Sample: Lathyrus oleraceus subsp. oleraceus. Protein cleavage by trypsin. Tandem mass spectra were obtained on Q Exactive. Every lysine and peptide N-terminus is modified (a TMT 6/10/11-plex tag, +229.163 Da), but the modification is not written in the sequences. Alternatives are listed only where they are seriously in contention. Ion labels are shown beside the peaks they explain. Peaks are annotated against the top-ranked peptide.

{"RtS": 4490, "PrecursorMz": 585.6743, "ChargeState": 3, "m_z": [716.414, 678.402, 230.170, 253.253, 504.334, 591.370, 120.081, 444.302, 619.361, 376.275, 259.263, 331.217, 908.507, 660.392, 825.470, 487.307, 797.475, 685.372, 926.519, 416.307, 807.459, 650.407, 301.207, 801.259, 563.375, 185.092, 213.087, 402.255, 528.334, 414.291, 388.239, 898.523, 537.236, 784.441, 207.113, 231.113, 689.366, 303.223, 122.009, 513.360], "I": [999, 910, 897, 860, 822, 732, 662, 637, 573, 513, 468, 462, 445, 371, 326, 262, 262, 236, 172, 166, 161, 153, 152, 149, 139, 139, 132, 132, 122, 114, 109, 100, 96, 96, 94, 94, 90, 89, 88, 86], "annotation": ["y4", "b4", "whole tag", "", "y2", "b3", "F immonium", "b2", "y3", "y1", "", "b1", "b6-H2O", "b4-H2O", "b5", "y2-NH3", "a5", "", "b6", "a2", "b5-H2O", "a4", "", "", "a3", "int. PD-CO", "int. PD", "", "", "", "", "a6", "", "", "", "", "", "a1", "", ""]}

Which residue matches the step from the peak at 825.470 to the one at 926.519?
The residue matching the gap of 101.049 is threonine (T), residue mass 101.048.

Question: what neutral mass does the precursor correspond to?
1754.001 Da [(m/z − 1.00728) × 3].

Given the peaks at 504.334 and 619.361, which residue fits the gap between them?
The gap equals 115.027 and corresponds to aspartate (D), which has a residue mass of 115.027.

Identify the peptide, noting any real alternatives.
TIFSFTLPDQK (confidence 99%)

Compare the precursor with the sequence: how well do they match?
Error in ppm: -0.5 (calculated m/z 585.6746).

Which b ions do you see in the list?
b1, b2, b3, b4, b5 and b6.

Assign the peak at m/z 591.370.
m/z 591.370 represents b3, namely the first 3 residues (TIF), charge 1+.